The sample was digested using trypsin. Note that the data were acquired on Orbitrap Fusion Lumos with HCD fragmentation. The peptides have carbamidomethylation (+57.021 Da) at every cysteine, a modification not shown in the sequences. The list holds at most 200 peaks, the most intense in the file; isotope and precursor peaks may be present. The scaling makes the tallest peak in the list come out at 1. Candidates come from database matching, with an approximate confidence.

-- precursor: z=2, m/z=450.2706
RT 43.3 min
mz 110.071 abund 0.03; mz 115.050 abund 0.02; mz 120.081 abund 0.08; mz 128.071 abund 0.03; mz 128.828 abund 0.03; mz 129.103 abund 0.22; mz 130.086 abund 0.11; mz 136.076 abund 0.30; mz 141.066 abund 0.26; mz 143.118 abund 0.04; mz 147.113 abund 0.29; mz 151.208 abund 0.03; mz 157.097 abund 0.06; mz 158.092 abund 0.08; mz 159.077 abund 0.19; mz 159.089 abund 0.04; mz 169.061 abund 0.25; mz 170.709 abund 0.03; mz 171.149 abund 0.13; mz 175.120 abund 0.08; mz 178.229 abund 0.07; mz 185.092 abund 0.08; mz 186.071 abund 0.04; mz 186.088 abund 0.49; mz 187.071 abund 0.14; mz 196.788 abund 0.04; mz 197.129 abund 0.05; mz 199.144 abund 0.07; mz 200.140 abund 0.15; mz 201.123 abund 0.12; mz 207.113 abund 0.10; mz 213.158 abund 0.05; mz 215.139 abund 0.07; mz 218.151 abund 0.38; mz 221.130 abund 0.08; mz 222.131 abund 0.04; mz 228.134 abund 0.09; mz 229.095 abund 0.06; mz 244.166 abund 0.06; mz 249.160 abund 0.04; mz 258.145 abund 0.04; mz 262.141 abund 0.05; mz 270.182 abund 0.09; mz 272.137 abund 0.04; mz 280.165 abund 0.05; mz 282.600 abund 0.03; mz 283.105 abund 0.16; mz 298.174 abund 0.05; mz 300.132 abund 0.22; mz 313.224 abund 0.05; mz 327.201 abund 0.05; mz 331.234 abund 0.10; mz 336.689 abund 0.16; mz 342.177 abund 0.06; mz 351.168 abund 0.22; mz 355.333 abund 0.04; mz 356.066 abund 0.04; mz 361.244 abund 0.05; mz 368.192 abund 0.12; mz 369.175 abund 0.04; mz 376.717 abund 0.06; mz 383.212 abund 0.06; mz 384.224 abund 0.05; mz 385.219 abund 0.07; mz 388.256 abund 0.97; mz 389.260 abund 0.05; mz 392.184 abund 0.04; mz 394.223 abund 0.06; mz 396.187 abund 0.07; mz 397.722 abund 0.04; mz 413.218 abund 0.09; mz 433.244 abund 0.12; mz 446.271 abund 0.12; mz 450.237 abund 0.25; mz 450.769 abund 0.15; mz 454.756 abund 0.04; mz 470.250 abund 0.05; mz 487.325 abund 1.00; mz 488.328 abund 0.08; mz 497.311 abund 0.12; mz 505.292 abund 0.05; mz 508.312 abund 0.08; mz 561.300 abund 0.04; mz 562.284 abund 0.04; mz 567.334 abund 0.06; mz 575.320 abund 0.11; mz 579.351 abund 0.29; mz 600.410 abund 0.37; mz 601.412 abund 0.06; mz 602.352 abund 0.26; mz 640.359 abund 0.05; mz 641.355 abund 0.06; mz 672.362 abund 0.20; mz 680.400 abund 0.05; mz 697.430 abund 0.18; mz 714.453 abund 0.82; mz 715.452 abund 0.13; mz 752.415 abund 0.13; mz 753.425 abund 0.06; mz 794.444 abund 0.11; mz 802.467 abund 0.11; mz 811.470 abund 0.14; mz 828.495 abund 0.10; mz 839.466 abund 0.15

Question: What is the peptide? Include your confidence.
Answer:
1. ANNLVGLAK (0.99)

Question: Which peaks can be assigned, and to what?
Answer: 129.103 y(1)-H2O, 130.086 y(1)-NH3, 147.113 y(1), 157.097 int. VG, 158.092 a(2), 169.061 b(2)-NH3, 186.088 b(2), 200.140 y(2)-H2O, 201.123 y(2)-NH3, 213.158 int. LV, 218.151 y(2), 228.134 int. NL, 229.095 int. NN, 244.166 y(5)²⁺, 270.182 int. LVG, 272.137 a(3), 283.105 b(3)-NH3, 300.132 b(3), 313.224 y(3)-H2O, 327.201 int. NLV, 331.234 y(3), 342.177 int. NNL, 384.224 int. NLVG, 385.219 a(4), 388.256 y(4), 389.260 y(4) M+1, 396.187 b(4)-NH3, 413.218 b(4), 487.325 y(5), 488.328 y(5) M+1, 600.410 y(6), 601.412 y(6) M+1, 697.430 y(7)-NH3, 714.453 y(7), 715.452 y(7) M+1, 811.470 y(8)-NH3, 828.495 y(8)

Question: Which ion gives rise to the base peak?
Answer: The signal at m/z 487.325 corresponds to y(5), namely the last 5 residues (VGLAK), charge 1+.

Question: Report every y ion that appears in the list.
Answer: y1, y2, y3, y4, y5, y6, y7 and y8.

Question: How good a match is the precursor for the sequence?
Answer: Compared with the calculated m/z (450.2691), the error amounts to +3.4 ppm.